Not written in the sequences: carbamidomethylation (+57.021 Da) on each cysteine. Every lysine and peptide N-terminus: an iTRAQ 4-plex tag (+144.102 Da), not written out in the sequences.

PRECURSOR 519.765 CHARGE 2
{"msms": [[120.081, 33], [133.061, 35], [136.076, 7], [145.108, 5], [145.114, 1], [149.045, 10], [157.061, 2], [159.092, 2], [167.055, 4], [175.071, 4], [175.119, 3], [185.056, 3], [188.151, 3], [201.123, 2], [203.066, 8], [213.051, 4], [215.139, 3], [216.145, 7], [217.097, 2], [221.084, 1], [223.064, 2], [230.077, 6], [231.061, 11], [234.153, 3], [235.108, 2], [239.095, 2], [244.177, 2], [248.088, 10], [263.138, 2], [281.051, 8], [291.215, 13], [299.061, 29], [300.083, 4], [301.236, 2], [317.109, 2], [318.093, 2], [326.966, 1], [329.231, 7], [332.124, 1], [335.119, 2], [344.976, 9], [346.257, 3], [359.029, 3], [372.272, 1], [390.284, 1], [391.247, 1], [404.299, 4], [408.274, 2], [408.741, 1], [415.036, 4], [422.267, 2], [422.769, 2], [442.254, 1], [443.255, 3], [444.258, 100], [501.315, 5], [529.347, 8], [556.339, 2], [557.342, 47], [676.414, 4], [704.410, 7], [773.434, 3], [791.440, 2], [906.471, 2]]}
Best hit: ALDLFSDN (confidence 99%)
Monoisotopic mass: 1037.5151 Da; Matched intensity: 67%; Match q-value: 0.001; Measured neutral mass: 1037.515 Da; Cleavage: one end was not made by the enzyme
Matched peaks:
  120.081 imm F
  133.061 y1
  145.108 tag ion
  175.071 internal-SD-CO
  185.056 internal-SD-H2O
  188.151 a1
  203.066 internal-SD
  216.145 b1
  217.097 internal-FS-H2O
  230.077 y2-H2O
  231.061 y2-NH3
  235.108 internal-FS
  248.088 y2
  301.236 a2
  317.109 y3-H2O
  318.093 y3-NH3
  329.231 b2
  335.119 y3
  444.258 b3
  529.347 a4
  557.342 b4
  676.414 a5
  704.410 b5
  773.434 b6-H2O
  791.440 b6
  906.471 b7

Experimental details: The material is from Mus musculus. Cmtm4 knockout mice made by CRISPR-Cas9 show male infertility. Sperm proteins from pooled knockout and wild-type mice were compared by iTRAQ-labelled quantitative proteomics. Sample conditions: material: sperm; itraq mix: Cmtm4 knockout and wild type. Proteolysis: trypsin. Instrument of acquisition: Q Exactive.